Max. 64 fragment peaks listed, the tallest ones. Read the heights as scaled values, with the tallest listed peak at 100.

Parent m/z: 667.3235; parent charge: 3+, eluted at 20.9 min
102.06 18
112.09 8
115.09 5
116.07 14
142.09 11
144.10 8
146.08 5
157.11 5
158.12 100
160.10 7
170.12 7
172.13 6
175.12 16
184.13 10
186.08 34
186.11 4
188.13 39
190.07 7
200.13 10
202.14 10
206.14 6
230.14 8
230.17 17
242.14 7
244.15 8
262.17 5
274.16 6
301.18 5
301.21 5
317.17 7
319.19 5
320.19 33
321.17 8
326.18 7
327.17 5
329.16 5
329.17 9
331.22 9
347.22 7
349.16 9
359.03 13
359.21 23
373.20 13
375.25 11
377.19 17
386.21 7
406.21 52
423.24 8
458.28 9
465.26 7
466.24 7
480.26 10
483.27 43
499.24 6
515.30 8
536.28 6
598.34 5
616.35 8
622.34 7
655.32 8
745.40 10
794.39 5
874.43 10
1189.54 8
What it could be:
#1 [TMT6plex]-EVGTEEEADGDRPPGGR (confidence 99%)
Elemental formula: C78[13C]4H131N24[15N]O33 | Theoretical neutral mass: 1998.9446 Da | Mass error: +2.1 ppm | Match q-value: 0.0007 | Measured neutral mass: 1998.949 Da | Stretches of unproven order: A8-D9, G10-D11, P14-G16
Fragment annotation: 175.12 -> y1+, 386.21 -> y4+, 483.27 -> y5+, 242.14 -> y5++, 320.19 -> y6++, 406.21 -> y8++, 499.24 -> y10++, 359.21 -> b1+, 458.28 -> b2+, 515.30 -> b3+, 616.35 -> b4+, 745.40 -> b5+, 874.43 -> b6+, 1189.54 -> b9+, 157.11 -> y1-H2O+, 466.24 -> y5-NH3+, 622.34 -> y6-NH3+, 794.39 -> y8-NH3+, 598.34 -> b4-H2O+, 331.22 -> a1+, 329.16 -> int. GDR, 102.06 -> immonium E, 112.09 -> immonium R-NH3, 230.17 -> tag ion

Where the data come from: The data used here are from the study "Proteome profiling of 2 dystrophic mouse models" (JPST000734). Organism: Mus musculus. Conditions of this sample: strain: C57BL/6 background; material: tibialis anterior muscle; health: mixed: healthy and Duchenne muscular dystrophy models; time: 16 weeks of age; multiplexed genotypes: wild type, mdx, mdx52 (3 mice each); fraction: IEF fraction 19. Protease: trypsin. Instrument: Q Exactive, HCD.